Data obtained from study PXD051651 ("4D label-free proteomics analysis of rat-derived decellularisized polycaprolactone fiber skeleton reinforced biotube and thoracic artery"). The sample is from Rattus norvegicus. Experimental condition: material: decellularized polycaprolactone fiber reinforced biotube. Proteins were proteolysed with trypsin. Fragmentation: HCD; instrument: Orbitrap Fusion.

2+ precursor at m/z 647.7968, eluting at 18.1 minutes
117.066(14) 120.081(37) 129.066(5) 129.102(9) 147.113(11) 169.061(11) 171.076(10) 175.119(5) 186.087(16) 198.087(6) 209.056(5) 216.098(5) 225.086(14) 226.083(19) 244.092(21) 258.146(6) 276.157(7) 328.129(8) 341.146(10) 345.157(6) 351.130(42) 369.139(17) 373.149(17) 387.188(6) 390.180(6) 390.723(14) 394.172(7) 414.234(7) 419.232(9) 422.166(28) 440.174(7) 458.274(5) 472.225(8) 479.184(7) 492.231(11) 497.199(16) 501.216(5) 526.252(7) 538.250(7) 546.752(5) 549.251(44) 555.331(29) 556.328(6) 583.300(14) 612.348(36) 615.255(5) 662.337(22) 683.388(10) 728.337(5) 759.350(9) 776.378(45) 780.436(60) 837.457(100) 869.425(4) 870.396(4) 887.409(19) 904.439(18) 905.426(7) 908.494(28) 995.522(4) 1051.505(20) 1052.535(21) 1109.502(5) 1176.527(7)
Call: ENFQNLGSEEK [almost certain]
PTMs: none | Molecular formula: C54H83N15O22 | Calculated mass: 1293.5837 Da | Cleavages seen: 8 of 10 | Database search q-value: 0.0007 | Measured neutral mass: 1293.579 Da | Residues whose order the peaks leave open: E1-N2, S8-E9
What each peak is: 147.113 (y1 +K), 276.157 (y2 +E), 492.231 (y4 +SE), 549.251 (y5 +G), 662.337 (y6 +L), 776.378 (y7 +N), 904.439 (y8 +Q), 1051.505 (y9 +F), 526.252 (y9++), 244.092 (b2 +EN), 129.102 (y1-H2O), 258.146 (y2-H2O), 387.188 (y3-H2O), 759.350 (y7-NH3), 887.409 (y8-NH3), 226.083 (b2-H2O), 373.149 (b3-H2O), 501.216 (b4-H2O), 615.255 (b5-H2O), 728.337 (b6-H2O), 216.098 (a2), 390.180 (internal-NFQ), 120.081 (immonium F)